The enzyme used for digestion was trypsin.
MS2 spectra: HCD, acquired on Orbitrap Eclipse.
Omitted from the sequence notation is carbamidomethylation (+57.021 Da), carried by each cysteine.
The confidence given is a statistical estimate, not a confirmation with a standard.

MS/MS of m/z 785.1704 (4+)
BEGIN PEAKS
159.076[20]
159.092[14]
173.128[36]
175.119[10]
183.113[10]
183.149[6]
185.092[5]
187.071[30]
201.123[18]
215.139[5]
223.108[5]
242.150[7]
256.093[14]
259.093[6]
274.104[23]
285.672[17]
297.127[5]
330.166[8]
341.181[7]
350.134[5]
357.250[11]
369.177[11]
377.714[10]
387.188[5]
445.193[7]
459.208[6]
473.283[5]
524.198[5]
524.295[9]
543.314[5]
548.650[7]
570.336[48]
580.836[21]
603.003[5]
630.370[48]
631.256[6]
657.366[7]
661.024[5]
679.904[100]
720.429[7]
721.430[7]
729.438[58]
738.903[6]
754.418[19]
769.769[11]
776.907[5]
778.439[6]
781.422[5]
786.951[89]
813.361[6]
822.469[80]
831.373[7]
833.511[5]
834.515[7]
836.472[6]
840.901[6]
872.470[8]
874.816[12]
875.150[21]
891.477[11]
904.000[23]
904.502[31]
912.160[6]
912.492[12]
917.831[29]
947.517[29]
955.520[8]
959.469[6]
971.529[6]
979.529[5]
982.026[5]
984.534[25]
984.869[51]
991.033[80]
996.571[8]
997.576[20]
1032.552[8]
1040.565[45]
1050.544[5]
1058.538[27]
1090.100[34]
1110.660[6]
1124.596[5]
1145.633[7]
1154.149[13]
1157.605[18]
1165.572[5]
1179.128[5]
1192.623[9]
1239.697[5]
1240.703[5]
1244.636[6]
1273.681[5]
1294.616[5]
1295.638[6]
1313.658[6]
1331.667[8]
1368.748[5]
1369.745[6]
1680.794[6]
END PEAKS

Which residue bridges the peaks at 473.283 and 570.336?
The two peaks differ by 97.053; this matches proline (P), residue mass 97.053.

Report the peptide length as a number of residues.
The peptide is 30 residues long.

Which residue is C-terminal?
R = arginine.

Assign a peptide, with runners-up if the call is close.
GESLEDSIKVVSSYADVVVLRHPSPGAVAR
Reliability: high, 99%

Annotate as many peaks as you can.
y1 (175.12), y5 (473.28), y6 (570.34), y6(2+) (285.67), y7 (657.37), y8 (754.42), y8(2+) (377.71), y9 (891.48), y10(2+) (524.30), y11(2+) (580.84), y12(2+) (630.37), y13(2+) (679.90), y14(2+) (729.44), y15(2+) (786.95), y16(2+) (822.47), y16(3+) (548.65), y17(2+) (904.00), y17(3+) (603.00), y18(2+) (947.52), y19(2+) (991.03), y19(3+) (661.02), y20(2+) (1040.57), y21(2+) (1090.10), y22(2+) (1154.15), y22(3+) (769.77), y24(3+) (836.47), y25(3+) (874.82), y26(3+) (917.83), y27(3+) (955.52), y28(3+) (984.53), b2 (187.07), b3 (274.10), b4 (387.19), b6 (631.26), b8 (831.37), b9 (959.47), b10 (1058.54), b11 (1157.61), b12 (1244.64), b13 (1331.67), b16 (1680.79), b16(2+) (840.90), b22(2+) (1192.62), y14-H2O(2+) (720.43), y15-NH3(2+) (778.44), y19-H2O(2+) (982.03), y22-NH3(2+) (1145.63), b3-H2O (256.09), b4-H2O (369.18), b8-H2O (813.36), b13-H2O (1313.66), a2 (159.08), internal SL-CO (173.13), internal SL-H2O (183.11), internal PS (185.09), internal SL (201.12), internal AVA (242.15), internal ESL (330.17), internal YAD (350.13), internal SLED (445.19), internal ESLE (459.21), y25(3+) M+1 (875.15), y17(2+) M+1 (904.50), y28(3+) M+1 (984.87)

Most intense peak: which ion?
What appears at m/z 679.904 is y13(2+), namely the last 13 residues (VVLRHPSPGAVAR), charge 2+.

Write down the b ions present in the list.
b2, b3, b4, b6, b8, b9, b10, b11, b12, b13, b16 and b22.

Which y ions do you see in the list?
y1, y5, y6, y7, y8, y9, y10, y11, y12, y13, y14, y15, y16, y17, y18, y19, y20, y21, y22, y24, y25, y26, y27 and y28.